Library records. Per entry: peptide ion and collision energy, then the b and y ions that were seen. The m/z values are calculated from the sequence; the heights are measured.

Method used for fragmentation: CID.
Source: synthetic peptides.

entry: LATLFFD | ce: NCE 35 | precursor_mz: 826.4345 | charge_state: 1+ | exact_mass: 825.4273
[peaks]
281.113 = 0.051 y2
286.176 = 0.068 b3
399.260 = 0.136 b4
428.182 = 0.153 y3
541.266 = 0.085 y4
546.329 = 1.000 b5
642.313 = 0.322 y5
693.397 = 0.983 b6

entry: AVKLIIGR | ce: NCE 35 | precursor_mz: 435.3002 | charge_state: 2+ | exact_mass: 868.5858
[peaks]
171.113 = 0.050 b2
175.119 = 0.170 y1
232.140 = 0.080 y2
299.208 = 0.090 b3
345.224 = 0.270 y3
348.244 = 0.020 b7++
350.247 = 1.000 y6++
399.782 = 0.170 y7++
412.292 = 0.390 b4
458.309 = 0.800 y4
525.376 = 0.130 b5
571.393 = 0.980 y5
638.460 = 0.050 b6
695.481 = 0.070 b7
699.488 = 0.240 y6

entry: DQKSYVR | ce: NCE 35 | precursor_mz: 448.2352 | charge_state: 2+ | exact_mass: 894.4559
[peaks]
175.119 = 0.073 y1
244.093 = 0.195 b2
274.187 = 0.049 y2
326.692 = 0.146 y5++
372.188 = 0.049 b3
390.722 = 1.000 y6++
437.251 = 0.146 y3
459.220 = 0.024 b4
524.283 = 0.732 y4
652.378 = 0.585 y5
721.352 = 0.049 b6

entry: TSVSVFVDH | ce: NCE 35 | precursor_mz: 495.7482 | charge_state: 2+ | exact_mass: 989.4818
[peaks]
156.077 = 0.030 y1
189.087 = 0.180 b2
271.104 = 0.110 y2
288.155 = 0.070 b3
308.658 = 0.020 y5++
352.174 = 0.040 y6++
370.172 = 0.170 y3
375.187 = 0.140 b4
401.708 = 0.170 y7++
445.224 = 0.100 y8++
474.256 = 0.300 b5
517.241 = 0.730 y4
616.309 = 0.340 y5
621.324 = 0.070 b6
703.341 = 1.000 y6
720.393 = 0.030 b7
802.409 = 0.620 y7
835.420 = 0.020 b8
889.441 = 0.020 y8

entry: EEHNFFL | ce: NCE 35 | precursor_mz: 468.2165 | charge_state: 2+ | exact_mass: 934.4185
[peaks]
132.102 = 0.020 y1
279.170 = 0.280 y2
329.135 = 0.020 b5++
396.151 = 0.030 b3
402.669 = 0.600 b6++
403.695 = 0.010 y6++
426.239 = 0.020 y3
510.194 = 0.030 b4
540.282 = 0.010 y4
657.263 = 0.310 b5
677.341 = 0.010 y5
804.331 = 1.000 b6

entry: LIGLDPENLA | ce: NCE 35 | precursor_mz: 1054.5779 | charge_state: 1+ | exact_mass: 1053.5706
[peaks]
512.308 = 0.090 b5
543.277 = 0.520 y5
609.361 = 0.060 b6
658.304 = 0.080 y6
738.403 = 0.100 b7
771.388 = 0.030 y7
828.410 = 0.140 y8
852.446 = 0.260 b8
941.494 = 0.050 y9
965.530 = 1.000 b9

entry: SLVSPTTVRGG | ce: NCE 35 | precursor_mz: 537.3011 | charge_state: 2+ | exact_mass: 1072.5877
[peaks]
201.123 = 0.289 b2
289.162 = 0.089 y3
300.192 = 0.300 b3
344.193 = 0.222 y7++
387.224 = 0.500 b4
388.230 = 0.233 y4
437.243 = 0.522 y9++
471.274 = 0.167 b9++
484.277 = 0.122 b5
489.278 = 0.100 y5
493.785 = 0.278 y10++
499.785 = 0.978 b10++
585.324 = 0.056 b6
590.326 = 0.044 y6
686.372 = 0.044 b7
687.378 = 0.956 y7
774.410 = 1.000 y8
785.440 = 0.044 b8
873.479 = 0.400 y9

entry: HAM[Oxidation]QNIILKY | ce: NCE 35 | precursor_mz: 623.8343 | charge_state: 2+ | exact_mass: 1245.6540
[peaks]
182.081 = 0.010 y1
209.103 = 0.070 b2
299.624 = 0.040 b5++
310.176 = 0.290 y2
356.139 = 0.150 b3
412.708 = 0.070 b7++
423.260 = 0.180 y3
469.250 = 0.040 b8++
484.197 = 0.020 b4
519.786 = 0.030 y8++
533.297 = 0.100 b9++
536.344 = 0.090 y4
555.305 = 0.020 y9++
598.240 = 0.120 b5
649.428 = 0.020 y5
711.324 = 0.330 b6
763.471 = 0.020 y6
824.408 = 0.720 b7
891.530 = 0.030 y7
937.492 = 1.000 b8
1038.565 = 0.110 y8
1065.587 = 0.050 b9
1109.602 = 0.060 y9

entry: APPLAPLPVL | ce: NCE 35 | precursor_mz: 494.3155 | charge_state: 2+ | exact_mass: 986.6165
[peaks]
169.097 = 0.010 b2
328.223 = 0.210 y3
379.234 = 0.390 b4
441.307 = 0.010 y4
450.271 = 0.440 b5
538.360 = 0.450 y5
547.324 = 0.010 b6
609.397 = 0.080 y6
660.408 = 0.260 b7
757.461 = 0.020 b8
856.529 = 1.000 b9

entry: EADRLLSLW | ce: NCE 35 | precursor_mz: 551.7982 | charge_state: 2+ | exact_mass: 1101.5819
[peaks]
201.087 = 0.060 b2
205.097 = 0.930 y1
236.611 = 0.010 b4++
316.114 = 0.030 b3
318.181 = 0.470 y2
349.695 = 0.010 b6++
393.211 = 0.030 b7++
405.213 = 0.480 y3
449.753 = 0.140 b8++
451.758 = 0.040 y7++
472.215 = 0.070 b4
487.277 = 0.020 y8++
518.297 = 0.070 y4
585.299 = 0.040 b5
631.381 = 0.040 y5
698.383 = 0.670 b6
785.415 = 0.250 b7
898.499 = 1.000 b8
902.509 = 0.040 y7

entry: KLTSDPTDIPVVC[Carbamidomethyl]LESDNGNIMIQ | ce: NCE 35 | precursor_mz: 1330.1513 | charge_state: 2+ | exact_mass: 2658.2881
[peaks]
545.293 = 0.100 b5
675.349 = 0.010 y6
743.393 = 0.020 b7
789.392 = 0.030 y7
858.420 = 0.160 b8
935.959 = 0.030 b17++
971.504 = 1.000 b9
991.451 = 0.060 y9
992.980 = 0.010 b18++
1068.557 = 0.020 b10
1078.512 = 0.040 b20++
1120.494 = 0.060 y10
1135.054 = 0.180 b21++
1167.626 = 0.250 b11
1200.575 = 0.160 b22++
1233.578 = 0.070 y11
1257.117 = 0.450 b23++
1266.694 = 0.490 b12
1393.609 = 0.150 y12
1426.725 = 0.100 b13
1492.677 = 0.100 y13
1539.809 = 0.100 b14
1668.851 = 0.140 b15
1688.798 = 0.670 y15
1755.883 = 0.040 b16
1801.882 = 0.080 y16
1870.910 = 0.050 b17
1916.909 = 0.020 y17
1984.953 = 0.030 b18

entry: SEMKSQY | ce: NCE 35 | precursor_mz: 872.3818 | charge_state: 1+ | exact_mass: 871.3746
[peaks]
348.122 = 0.150 b3
397.172 = 0.050 y3
476.217 = 0.250 b4
525.267 = 0.280 y4
563.249 = 0.510 b5
656.307 = 1.000 y5
691.308 = 0.880 b6